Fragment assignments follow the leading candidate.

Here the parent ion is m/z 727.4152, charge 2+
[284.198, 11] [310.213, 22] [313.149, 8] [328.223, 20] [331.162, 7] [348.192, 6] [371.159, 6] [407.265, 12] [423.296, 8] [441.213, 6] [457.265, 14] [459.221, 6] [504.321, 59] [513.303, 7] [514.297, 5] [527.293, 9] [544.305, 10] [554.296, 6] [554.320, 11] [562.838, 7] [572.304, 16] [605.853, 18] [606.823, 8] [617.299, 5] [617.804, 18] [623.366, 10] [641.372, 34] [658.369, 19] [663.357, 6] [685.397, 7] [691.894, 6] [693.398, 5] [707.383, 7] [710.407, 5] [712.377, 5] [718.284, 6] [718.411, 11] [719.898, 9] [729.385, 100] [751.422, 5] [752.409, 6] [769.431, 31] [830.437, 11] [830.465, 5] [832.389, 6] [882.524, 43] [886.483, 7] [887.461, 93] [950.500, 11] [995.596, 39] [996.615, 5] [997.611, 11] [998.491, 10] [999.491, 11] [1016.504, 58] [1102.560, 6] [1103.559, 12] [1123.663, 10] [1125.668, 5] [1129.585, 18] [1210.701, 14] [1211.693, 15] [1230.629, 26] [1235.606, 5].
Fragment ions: 407.265 -> y3 +FLK, 504.321 -> y4 +P, 641.372 -> y5 +H, 769.431 -> y6 +Q, 882.524 -> y7 +L, 995.596 -> y8 +L, 1123.663 -> y9 +Q, 1210.701 -> y10 +S, 605.853 -> y10^2, 691.894 -> y12^2 +TA, 331.162 -> b4, 459.221 -> b5 +Q, 572.304 -> b6 +L, 685.397 -> b7 +L, 950.500 -> b9 +QH, 752.409 -> y6-NH3, 313.149 -> b4-H2O, 441.213 -> b5-H2O, 554.296 -> b6-H2O, 718.411 -> parent-H2O^2
Top hit: ATASQLLQHPFLK, 99%
Modifications: none | Molecular formula: C67H108N18O18 | Calculated mass: 1452.8089 Da | Precursor mass error: +4.8 ppm | Backbone bonds with an ion: 9 of 12 | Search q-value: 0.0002 | Residues the ladder does not order: T2-A3, F11-K13

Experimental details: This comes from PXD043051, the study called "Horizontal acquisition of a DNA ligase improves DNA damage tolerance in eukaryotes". Taxonomy: Adineta vaga. Experimental condition: material: whole animal soluble protein extract. Digest: trypsin. Instrument used: timsTOF Pro.